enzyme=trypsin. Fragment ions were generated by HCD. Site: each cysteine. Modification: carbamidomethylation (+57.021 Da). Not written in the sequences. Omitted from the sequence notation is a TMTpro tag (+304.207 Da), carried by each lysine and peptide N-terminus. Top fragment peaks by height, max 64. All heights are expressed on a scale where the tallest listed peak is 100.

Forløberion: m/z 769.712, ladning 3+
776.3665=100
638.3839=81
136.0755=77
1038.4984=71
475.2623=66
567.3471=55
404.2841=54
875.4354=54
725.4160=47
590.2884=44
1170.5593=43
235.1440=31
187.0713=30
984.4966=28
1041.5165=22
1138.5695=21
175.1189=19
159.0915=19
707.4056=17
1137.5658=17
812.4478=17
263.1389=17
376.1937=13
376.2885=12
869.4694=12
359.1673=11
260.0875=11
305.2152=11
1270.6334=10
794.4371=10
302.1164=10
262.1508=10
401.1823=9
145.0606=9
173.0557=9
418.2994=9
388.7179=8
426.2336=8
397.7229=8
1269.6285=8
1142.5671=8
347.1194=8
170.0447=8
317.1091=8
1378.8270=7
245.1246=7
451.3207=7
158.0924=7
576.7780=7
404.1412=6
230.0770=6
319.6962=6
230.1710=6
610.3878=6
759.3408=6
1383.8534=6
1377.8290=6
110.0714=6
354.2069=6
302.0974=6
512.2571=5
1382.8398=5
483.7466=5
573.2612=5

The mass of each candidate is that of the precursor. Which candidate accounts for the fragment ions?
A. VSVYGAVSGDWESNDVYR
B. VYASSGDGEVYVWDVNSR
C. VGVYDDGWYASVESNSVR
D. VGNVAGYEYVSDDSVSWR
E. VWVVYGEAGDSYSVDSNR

Answer: B
Matched b and y fragment ions: 2 for A, 19 for B, 3 for C, 2 for D and 4 for E.

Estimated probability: 0.99
Matched peaks: 136.0755 immonium Y, 145.0606 int. SG, 158.0924 y1-NH3, 159.0915 immonium W, 173.0557 int. GD, 175.1189 y1, 187.0713 int. GE, 230.0770 int. GDG, 235.1440 int. VY-CO, 245.1246 y2-NH3, 260.0875 int. SGD, 262.1508 y2, 263.1389 int. VY, 302.0974 int. DGE, 305.2152 tag ion, 317.1091 int. SGDG, 347.1194 int. SSGD, 359.1673 y3-NH3, 376.1937 y3, 376.2885 a1, 401.1823 int. VWD, 404.2841 b1, 475.2623 y4, 567.3471 b2, 573.2612 y5-NH3, 590.2884 y5, 610.3878 a3, 638.3839 b3, 707.4056 b4-H2O, 725.4160 b4, 759.3408 y6-NH3, 776.3665 y6, 794.4371 b5-H2O, 812.4478 b5, 869.4694 b6, 875.4354 y7, 984.4966 b7, 1038.4984 y8, 1041.5165 b8, 1137.5658 y9, 1138.5695 y9 isotope, 1142.5671 a9, 1170.5593 b9, 1269.6285 b10, 1270.6334 b10 isotope